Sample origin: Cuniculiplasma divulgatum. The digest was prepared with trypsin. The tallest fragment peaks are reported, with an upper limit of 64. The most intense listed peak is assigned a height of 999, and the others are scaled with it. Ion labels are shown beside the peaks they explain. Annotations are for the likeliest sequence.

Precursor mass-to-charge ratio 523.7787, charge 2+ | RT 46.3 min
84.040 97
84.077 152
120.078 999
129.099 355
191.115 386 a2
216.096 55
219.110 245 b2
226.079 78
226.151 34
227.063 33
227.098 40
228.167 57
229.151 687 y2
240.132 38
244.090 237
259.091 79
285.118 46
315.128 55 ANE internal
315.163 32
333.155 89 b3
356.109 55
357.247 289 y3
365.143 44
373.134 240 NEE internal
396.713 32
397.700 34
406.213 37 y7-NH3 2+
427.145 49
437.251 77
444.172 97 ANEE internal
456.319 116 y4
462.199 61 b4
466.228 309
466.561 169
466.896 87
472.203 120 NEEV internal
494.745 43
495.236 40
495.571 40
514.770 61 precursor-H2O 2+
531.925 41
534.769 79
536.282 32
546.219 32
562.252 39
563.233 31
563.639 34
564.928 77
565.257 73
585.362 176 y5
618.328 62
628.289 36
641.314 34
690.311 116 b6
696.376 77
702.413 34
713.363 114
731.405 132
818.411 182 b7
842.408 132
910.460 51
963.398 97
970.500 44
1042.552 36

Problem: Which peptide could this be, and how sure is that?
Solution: FANEEVKPL
Assignment confidence: high, 99%
Alternatives: -

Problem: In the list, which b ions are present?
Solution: b2, b3, b4, b6 and b7.

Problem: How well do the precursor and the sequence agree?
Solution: The error is -1.5 ppm relative to the theoretical m/z of 523.7795.

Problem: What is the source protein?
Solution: Acyl-CoA dehydrogenase (CPM_1712, A0A1R4A964), residues 18 to 26 (other genes whose proteins hold it: 1).

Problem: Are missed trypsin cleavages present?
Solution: There are none.